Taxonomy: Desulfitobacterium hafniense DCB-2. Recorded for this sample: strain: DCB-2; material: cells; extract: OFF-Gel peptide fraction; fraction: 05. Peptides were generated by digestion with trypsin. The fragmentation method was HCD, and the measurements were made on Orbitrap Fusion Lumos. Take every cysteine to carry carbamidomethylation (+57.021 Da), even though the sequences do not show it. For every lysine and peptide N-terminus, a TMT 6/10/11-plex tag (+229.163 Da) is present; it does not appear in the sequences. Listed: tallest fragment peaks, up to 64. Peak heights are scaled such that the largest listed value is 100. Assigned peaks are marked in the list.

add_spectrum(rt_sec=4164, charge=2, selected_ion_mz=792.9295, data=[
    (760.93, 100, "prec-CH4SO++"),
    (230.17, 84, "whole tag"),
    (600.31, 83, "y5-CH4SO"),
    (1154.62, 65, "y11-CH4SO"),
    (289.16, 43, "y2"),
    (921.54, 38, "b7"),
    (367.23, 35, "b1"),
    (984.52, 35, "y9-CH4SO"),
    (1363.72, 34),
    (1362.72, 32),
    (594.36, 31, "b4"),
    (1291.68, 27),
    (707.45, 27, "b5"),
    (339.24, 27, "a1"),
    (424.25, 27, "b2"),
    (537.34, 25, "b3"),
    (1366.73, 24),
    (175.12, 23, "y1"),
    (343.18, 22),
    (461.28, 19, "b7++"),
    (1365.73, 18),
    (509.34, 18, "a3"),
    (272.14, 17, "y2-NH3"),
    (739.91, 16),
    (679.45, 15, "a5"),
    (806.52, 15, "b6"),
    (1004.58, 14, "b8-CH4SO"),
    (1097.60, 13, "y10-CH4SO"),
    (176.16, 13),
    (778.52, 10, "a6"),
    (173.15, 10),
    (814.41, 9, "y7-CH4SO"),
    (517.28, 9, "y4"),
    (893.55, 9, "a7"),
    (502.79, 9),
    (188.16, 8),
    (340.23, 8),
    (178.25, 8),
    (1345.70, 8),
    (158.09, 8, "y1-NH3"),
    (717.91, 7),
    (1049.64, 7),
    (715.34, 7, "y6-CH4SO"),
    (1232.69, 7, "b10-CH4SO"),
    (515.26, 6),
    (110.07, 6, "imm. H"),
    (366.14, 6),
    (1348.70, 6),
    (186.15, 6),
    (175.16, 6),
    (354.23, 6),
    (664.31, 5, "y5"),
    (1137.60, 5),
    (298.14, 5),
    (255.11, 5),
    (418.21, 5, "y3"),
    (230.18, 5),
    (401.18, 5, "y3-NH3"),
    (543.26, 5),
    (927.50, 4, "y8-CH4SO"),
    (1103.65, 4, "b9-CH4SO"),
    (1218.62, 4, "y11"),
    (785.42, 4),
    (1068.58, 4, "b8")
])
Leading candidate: HGIGIVDM[Oxidation]VENR
Confidence: 99%
Monoisotopic mass: 1583.8293 Da; Mass error: +9.6 ppm; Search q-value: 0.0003; From protein: Argininosuccinate synthase (argG, B8FWX2); Residues: 250-261; Species: Desulfitobacterium hafniense